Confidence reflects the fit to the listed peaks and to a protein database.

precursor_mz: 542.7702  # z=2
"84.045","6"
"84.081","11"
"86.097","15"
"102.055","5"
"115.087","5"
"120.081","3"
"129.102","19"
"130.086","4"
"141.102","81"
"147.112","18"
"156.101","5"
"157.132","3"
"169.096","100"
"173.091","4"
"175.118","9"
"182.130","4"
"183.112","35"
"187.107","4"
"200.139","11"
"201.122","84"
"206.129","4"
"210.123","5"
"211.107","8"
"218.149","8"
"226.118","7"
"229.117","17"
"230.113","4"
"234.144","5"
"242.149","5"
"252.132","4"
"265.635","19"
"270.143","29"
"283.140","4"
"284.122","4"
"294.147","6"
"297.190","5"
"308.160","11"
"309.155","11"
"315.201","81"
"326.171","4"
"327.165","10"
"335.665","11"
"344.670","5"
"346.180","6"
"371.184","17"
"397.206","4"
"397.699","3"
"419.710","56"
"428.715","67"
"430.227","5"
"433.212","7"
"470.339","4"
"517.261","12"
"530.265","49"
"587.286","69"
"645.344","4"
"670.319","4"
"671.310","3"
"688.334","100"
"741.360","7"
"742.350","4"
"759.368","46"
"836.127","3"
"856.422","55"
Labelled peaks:
- imm. E-H2O, 84.045
- a(1), 102.055
- internal PA-CO, 141.102
- internal PA, 169.096
- internal AT, 173.091
- y(1), 175.118
- a(2), 201.122
- b(2)-H2O, 211.107
- b(2), 229.117
- internal ATG, 230.113
- internal PAT-H2O, 252.132
- y(6) 2+, 265.635
- internal PAT, 270.143
- y(7) 2+, 294.147
- b(3)-H2O, 308.160
- b(3), 326.171
- internal PATG, 327.165
- y(8)-H2O 2+, 335.665
- y(8) 2+, 344.670
- y(4), 346.180
- y(9)-H2O 2+, 371.184
- b(4), 397.206
- y(10)-H2O 2+, 419.710
- y(10) 2+, 428.715
- y(5), 433.212
- y(6), 530.265
- y(7), 587.286
- y(8)-H2O, 670.319
- y(8)-NH3, 671.310
- y(8), 688.334
- y(9)-H2O, 741.360
- y(9)-NH3, 742.350
- y(9), 759.368
- y(10), 856.422
Assignment: EVPATGPSGGGR
Conf.: 99%
Theoretical neutral mass: 1083.5309 Da
Precursor mass error: -4.6 ppm
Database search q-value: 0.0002
Neutral mass: 1083.526 Da
Order not fixed by the main ion series: E1-V2

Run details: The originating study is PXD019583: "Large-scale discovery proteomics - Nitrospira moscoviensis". This one is from Nitrospira moscoviensis. Experimental condition: run type: fraction series; strain: M-1; genome: NZ_CP011801.1; material: cells; medium: NOB mineral salts medium with nitrite; setting: membrane bioreactor, steady state; extract: soluble protein fraction, high pH reversed-phase fractionated; fraction: high pH fraction 2. Proteins were proteolysed with trypsin. Instrument used: Q Exactive.